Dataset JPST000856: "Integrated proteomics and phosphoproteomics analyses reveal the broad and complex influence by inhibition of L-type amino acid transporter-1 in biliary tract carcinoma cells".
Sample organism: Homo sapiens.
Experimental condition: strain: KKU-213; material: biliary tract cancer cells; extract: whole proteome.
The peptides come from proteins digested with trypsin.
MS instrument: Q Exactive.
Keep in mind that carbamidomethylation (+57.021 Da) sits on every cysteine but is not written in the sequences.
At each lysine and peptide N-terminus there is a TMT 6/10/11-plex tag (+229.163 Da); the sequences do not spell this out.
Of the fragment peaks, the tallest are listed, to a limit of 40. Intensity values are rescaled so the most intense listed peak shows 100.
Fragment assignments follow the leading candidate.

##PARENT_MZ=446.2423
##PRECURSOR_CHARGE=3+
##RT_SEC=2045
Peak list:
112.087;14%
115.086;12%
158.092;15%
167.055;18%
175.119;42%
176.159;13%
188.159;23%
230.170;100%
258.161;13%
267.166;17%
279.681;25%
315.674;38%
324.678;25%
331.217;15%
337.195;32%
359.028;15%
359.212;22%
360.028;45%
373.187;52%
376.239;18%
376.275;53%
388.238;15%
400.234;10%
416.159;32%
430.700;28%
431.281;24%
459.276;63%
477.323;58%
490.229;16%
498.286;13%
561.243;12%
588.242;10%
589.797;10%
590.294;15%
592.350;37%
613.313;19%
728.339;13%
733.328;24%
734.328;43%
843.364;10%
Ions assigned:
112.087,Imm-R-NH3
230.170,intact tag
258.161,b2++
315.674,b3++
331.217,a1
359.212,b1
373.187,b4++
376.275,y1
430.700,b5++
477.323,y2
498.286,b2-NH3
592.350,y3
613.313,b3-NH3
728.339,b4-NH3
843.364,b5-NH3
Best candidate: ERDN(+0.98)DTK
Conf.: 99%
Close rivals: none
Modifications: deamidation on N4
Formula: C49[13C]8H95N13[15N]2O21
Calculated monoisotopic mass: 1335.7036 Da
Bonds covered: 6 of 6
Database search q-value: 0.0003
Protein match: Mediator of DNA damage checkpoint protein 1 (MDC1, Q14676)
Location: 267-273
Species: Homo sapiens
Residues the ladder does not order: none